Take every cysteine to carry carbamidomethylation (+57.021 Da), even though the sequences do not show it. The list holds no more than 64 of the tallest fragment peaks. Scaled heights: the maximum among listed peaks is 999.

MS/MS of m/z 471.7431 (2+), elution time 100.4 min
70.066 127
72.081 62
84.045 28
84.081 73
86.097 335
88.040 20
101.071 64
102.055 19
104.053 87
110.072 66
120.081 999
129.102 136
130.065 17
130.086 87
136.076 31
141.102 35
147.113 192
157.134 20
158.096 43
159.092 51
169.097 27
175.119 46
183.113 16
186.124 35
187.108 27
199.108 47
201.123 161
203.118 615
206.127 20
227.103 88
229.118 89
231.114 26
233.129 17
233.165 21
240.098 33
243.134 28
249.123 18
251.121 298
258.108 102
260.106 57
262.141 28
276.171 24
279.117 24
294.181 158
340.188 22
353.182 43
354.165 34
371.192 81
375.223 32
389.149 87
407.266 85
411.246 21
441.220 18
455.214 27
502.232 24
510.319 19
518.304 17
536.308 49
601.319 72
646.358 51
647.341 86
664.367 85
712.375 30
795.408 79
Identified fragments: 147.113 (y1+ +K), 294.181 (y2+ +F), 407.266 (y3+ +L), 536.308 (y4+ +E), 664.367 (y5+ +Q), 795.408 (y6+ +M), 279.117 (b2+ +FM), 129.102 (y1-H2O+), 130.086 (y1-NH3+), 276.171 (y2-H2O+), 646.358 (y5-H2O+), 647.341 (y5-NH3+), 251.121 (a2+), 240.098 (int QE-H2O), 243.134 (int EL), 258.108 (int QE), 260.106 (int MQ), 353.182 (int QEL-H2O), 371.192 (int QEL), 389.149 (int MQE), 502.232 (int MQEL), 84.045 (imm E-H2O), 84.081 (imm K-NH3), 86.097 (imm L/I), 101.071 (imm Q), 102.055 (imm E), 104.053 (imm M), 120.081 (imm F)
First choice: FMQELFK, 0.99
Mods: none | Calculated monoisotopic mass: 941.4681 Da | Share of listed intensity explained: 63% | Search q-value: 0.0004 | Protein match: long-chain-fatty-acid--CoA ligase (acs-4, Q20121) | Taxon: Caenorhabditis elegans | Measured neutral mass: 941.472 Da | Residues the ladder does not order: none

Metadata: Organisms in this study: Caenorhabditis elegans and Homo sapiens. Proteolysis was carried out with trypsin. Which instrument and fragmentation? Q Exactive HF and HCD.